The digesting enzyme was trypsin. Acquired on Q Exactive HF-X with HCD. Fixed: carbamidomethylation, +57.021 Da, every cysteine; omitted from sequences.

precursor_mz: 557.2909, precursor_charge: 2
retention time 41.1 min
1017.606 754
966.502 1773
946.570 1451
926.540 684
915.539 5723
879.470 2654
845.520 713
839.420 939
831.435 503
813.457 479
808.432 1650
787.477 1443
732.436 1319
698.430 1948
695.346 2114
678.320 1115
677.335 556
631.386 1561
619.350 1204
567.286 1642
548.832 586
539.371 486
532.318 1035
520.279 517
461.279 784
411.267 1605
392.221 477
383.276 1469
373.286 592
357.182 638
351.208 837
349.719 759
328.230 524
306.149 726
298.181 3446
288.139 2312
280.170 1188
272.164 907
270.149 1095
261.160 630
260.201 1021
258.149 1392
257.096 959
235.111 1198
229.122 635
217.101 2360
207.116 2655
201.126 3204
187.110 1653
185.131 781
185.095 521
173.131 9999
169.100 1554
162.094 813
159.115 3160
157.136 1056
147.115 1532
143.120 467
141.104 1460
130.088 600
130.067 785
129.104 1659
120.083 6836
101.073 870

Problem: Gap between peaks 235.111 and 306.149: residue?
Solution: They sit 71.038 apart, and that matches alanine (A) (residue mass 71.037).

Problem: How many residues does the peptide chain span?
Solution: 10 residues.

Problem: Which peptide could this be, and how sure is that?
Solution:
1. FSAIQSEGFK - confident

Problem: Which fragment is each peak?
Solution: 101.073 (Q immonium), 120.083 (F immonium), 129.104 (y1-H2O), 130.088 (y1-NH3), 147.115 (y1), 207.116 (a2), 217.101 (b2-H2O), 235.111 (b2), 272.164 (SAI internal), 288.139 (b3-H2O), 306.149 (b3), 351.208 (y3), 567.286 (y5), 677.335 (y6-H2O), 678.320 (y6-NH3), 695.346 (y6), 808.432 (y7), 879.470 (y8), 966.502 (y9)

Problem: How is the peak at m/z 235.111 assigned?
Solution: The ion observed at m/z 235.111 is b2. It represents the first 2 residues (FS), charge 1+.

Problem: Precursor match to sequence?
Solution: The deviation from the calculated m/z of 557.2824 is +15.3 ppm.

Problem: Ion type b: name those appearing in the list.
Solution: b2 and b3.